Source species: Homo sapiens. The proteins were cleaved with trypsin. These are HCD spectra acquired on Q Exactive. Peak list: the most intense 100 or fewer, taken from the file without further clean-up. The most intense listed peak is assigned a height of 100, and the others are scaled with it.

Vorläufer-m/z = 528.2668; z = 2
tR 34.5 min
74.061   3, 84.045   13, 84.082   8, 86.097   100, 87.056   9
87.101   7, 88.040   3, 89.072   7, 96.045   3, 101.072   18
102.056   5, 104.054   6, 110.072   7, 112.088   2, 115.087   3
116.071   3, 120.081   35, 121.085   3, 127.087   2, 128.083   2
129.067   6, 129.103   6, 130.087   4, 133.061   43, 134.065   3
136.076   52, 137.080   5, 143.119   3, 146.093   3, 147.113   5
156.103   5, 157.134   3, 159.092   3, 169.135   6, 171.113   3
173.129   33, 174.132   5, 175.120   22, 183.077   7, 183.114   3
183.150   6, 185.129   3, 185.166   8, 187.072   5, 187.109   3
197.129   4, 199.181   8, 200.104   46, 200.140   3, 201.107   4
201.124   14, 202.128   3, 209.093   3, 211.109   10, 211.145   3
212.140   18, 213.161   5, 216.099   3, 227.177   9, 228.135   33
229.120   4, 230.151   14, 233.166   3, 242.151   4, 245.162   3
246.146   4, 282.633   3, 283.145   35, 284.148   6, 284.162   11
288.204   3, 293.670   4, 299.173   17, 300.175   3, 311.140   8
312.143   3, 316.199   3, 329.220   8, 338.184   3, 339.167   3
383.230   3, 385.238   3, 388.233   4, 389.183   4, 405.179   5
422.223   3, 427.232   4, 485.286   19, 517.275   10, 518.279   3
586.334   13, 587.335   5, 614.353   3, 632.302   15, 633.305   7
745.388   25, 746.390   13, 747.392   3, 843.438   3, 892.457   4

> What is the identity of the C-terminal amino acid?
That is arginine (R).

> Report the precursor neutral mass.
The value is 1054.519 Da, the product of (m/z − 1.00728) and 2.

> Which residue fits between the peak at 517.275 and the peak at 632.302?
Subtraction gives 115.027, which matches the residue mass of aspartate (D) (115.027).

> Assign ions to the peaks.
86.10 (L/I immonium), 87.06 (N immonium), 87.10 (L/I immonium+i), 88.04 (D immonium), 112.09 (R-17 immonium), 120.08 (F immonium), 121.09 (F immonium+i), 136.08 (Y immonium), 137.08 (Y immonium+i), 175.12 (y1), 283.15 (a2), 284.15 (a2+i), 311.14 (b2), 312.14 (b2+i), 517.28 (y4), 518.28 (y4+i), 632.30 (y5), 633.31 (y5+i), 745.39 (y6), 746.39 (y6+i), 747.39 (y6+2i), 892.46 (y7)

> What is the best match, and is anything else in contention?
YFLDNLDR (secure, 98%)

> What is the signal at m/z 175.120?
m/z 175.120 is due to y1, that is, the last residue (R), charge 1+.

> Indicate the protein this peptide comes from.
Guanine nucleotide-binding protein subunit alpha-12 (GNA12, Q03113), residues 181 to 188.